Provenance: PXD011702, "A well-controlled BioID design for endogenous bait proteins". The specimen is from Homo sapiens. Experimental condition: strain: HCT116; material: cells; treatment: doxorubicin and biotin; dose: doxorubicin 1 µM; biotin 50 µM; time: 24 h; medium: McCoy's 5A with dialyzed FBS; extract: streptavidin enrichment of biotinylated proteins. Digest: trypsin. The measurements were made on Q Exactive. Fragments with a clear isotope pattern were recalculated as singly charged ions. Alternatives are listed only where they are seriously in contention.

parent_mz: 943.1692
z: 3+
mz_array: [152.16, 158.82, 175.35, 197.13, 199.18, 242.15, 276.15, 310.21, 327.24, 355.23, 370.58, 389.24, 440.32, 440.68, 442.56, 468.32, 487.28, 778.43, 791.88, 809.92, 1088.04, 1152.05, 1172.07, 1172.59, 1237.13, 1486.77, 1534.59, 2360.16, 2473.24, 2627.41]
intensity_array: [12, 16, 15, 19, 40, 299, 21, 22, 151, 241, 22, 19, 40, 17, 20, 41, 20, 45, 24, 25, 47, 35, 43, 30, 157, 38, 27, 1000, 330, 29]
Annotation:
| m/z | ion |
|---|---|
| 1088.04 | y20++ |
| 2360.16 | y22 |
| 2473.24 | y23 |
| 1237.13 | y23++ |
| 242.15 | b3 |
| 355.23 | b4 |
| 468.32 | b5 |
| 1172.07 | y22-NH3++ |
| 327.24 | a4 |
| 440.32 | a5 |
Call: VAAILQGVYKRSLTGQASSTYAEQTGK (low, 60%)
Measured neutral mass: 2826.486 Da